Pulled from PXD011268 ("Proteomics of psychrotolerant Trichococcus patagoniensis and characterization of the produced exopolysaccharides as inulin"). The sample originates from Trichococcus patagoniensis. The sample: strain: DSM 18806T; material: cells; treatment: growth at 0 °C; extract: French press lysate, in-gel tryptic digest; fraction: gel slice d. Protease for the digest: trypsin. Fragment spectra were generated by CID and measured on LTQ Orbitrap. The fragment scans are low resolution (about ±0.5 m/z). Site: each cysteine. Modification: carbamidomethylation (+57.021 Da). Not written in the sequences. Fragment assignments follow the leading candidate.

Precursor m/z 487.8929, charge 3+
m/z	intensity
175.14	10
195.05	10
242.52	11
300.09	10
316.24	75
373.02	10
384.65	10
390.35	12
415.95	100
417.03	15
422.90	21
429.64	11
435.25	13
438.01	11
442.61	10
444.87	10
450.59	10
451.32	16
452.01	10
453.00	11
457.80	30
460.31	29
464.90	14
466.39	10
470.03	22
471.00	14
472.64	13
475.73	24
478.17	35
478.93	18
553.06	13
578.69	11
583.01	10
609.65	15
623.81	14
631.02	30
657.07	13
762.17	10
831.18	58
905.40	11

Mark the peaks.
y1 175.14, y5^2+ 316.24, y10^2+ 623.81, b7 831.18, b7^2+ 415.95, b8^2+ 464.90, b10^2+ 578.69

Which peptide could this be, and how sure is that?
1) SKDQQEDPEVMR: highly likely

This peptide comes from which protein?
7, 8-dihydropterin-6-yl-methyl-4-(Beta-D-ribofuranosyl)aminobenzene 5'-phosphate synthase (C8U37_10847, A0A2T5IL12), residues 216 to 227.

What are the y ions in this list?
y1, y5 and y10.

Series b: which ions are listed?
b7, b8 and b10.

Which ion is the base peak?
The peak at m/z 415.95 comes from b7^2+, that is, the first 7 residues (SKDQQED), charge 2+.